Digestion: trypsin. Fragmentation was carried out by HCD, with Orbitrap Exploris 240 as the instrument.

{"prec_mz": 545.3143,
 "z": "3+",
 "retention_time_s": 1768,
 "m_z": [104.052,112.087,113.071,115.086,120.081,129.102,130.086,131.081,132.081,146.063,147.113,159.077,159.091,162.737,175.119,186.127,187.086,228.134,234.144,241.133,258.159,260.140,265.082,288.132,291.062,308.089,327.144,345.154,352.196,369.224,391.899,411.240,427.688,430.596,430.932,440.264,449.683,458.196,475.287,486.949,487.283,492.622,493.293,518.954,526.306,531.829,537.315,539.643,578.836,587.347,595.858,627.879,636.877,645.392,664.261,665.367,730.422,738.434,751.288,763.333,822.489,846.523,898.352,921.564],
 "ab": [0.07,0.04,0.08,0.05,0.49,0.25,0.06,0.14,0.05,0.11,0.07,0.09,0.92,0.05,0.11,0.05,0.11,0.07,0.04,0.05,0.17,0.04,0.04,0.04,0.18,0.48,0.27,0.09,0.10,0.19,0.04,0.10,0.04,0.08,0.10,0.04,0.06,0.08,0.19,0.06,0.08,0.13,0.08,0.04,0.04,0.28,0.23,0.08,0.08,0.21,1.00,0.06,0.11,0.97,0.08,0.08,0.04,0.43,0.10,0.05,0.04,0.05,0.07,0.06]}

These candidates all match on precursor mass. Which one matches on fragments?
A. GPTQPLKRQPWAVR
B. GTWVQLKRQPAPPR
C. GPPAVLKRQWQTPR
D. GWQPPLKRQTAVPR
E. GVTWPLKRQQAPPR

Candidate B: GTWVQLKRQPAPPR. Counting the matched b and y ions gives 2 for A, 13 for B, 2 for C, 3 for D and 5 for E.

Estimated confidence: 99%
Marked peaks: 595.858 is y10 2+ | 645.392 is y11 2+ | 159.091 is imm(W) | 738.434 is y12 2+ | 531.829 is y9 2+ | 327.144 is b3-H2O | 537.315 is y5 | 587.347 is y10-NH3 2+ | 369.224 is y3 | 475.287 is y8 2+ | 131.081 is a2 | 492.622 is y12 3+ | 175.119 is y1 | 636.877 is y11-NH3 2+ | 411.240 is y7 2+ | 352.196 is y3-NH3 | 430.932 is y11 3+ 13C | 159.077 is b2 | 345.154 is b3 | 665.367 is y6 | 430.596 is y11 3+ | 539.643 is precursor-NH3 3+ | 228.134 is internal VQ | 112.087 is imm(R-NH3) | 526.306 is y13 3+ | 440.264 is y4 | 260.140 is internal TW-CO | 288.132 is internal TW